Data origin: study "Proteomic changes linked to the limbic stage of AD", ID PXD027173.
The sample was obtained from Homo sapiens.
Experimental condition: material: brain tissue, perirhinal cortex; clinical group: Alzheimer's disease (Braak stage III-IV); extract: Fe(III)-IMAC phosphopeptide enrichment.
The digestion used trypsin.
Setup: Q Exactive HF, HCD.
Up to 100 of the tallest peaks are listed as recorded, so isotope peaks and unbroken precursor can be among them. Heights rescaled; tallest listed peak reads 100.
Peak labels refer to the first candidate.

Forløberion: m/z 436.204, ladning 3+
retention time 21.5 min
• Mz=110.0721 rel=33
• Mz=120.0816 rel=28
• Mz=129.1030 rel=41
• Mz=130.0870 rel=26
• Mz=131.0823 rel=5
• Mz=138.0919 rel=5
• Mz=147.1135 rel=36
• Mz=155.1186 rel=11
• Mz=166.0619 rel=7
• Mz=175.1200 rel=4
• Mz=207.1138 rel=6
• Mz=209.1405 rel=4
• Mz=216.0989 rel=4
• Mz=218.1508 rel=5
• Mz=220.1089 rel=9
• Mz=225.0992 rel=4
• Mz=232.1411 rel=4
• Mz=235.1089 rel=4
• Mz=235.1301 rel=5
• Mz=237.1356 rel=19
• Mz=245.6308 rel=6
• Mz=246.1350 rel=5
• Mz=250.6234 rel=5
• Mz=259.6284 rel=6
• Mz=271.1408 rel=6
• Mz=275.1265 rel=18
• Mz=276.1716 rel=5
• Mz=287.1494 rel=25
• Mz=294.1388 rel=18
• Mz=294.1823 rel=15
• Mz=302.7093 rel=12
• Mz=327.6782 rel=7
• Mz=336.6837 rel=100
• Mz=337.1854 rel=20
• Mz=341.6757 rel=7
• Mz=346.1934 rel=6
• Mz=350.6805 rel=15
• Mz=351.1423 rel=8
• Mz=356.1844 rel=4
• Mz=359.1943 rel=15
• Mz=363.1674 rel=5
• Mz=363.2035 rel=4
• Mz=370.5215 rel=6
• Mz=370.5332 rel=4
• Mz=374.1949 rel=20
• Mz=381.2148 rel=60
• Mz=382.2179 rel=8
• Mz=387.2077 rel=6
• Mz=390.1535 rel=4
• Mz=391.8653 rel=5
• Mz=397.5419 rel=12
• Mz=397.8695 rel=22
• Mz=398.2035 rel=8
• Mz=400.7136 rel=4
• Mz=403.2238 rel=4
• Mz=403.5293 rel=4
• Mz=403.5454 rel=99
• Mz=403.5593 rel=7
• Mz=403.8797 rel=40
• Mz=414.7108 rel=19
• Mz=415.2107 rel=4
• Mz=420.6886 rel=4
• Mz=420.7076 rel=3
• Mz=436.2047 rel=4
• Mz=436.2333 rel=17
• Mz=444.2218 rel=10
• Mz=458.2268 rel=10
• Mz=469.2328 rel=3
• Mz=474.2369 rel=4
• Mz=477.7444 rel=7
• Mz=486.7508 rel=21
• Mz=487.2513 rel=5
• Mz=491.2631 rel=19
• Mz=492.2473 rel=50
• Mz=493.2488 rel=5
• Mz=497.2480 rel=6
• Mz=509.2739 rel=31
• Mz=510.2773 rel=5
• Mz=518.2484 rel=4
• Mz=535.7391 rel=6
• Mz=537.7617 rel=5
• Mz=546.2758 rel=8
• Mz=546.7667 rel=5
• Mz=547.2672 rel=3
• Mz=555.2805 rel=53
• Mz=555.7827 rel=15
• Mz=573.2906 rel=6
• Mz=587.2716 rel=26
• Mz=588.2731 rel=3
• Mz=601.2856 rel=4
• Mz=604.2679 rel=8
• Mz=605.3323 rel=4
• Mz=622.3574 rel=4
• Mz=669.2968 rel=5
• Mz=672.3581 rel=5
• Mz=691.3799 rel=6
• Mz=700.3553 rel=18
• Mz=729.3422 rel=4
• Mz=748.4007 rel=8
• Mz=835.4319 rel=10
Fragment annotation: 147.1135 [y1], 294.1823 [y2], 381.2148 [y3], 509.2739 [y4], 622.3574 [y5], 535.7391 [y9^2], 604.2679 [y10^2], 237.1356 [b2], 374.1949 [b3], 518.2484 [b5], 259.6284 [b5^2], 129.1030 [y1-H2O], 130.0870 [y1-NH3], 276.1716 [y2-H2O], 363.2035 [y3-H2O], 491.2631 [y4-H2O], 492.2473 [y4-NH3], 605.3323 [y5-NH3], 691.3799 [y6-H3PO4], 748.4007 [y7-H3PO4], 835.4319 [y8-H3PO4], 486.7508 [y9-H3PO4^2], 555.2805 [y10-H3PO4^2], 356.1844 [b3-H2O], 250.6234 [b5-H2O^2], 587.2716 [b6-H3PO4], 294.1388 [b6-H3PO4^2], 700.3553 [b7-H3PO4], 350.6805 [b7-H3PO4^2], 414.7108 [b8-H3PO4^2], 458.2268 [b9-H3PO4^2], 209.1405 [a2], 403.5454 [precursor-H3PO4^3], 436.2047 [precursor^3], 207.1138 [internal SF-CO], 216.0989 [internal QS], 225.0992 [internal HS], 235.1089 [internal SF], 275.1265 [internal HH], 363.1674 [internal QSF], 110.0721 [imm. H], 120.0816 [imm. F], 382.2179 [y3 iso1], 403.8797 [precursor-H3PO4^3 iso1], 415.2107 [b8-H3PO4^2 iso1], 487.2513 [y9-H3PO4^2 iso1], 493.2488 [y4-NH3 iso1], 510.2773 [y4 iso1], 555.7827 [y10-H3PO4^2 iso1], 588.2731 [b6-H3PO4 iso1]
Ranking: {"VHHSGS(ph)IQSFK": "99%"}
Molecular formula: C54H84N17O19P
Cleavages seen: 9 of 10
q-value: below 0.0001
Protein match: Anoctamin-3 (ANO3, Q9BYT9)
Protein positions: 2-12
Neutral mass: 1305.590 Da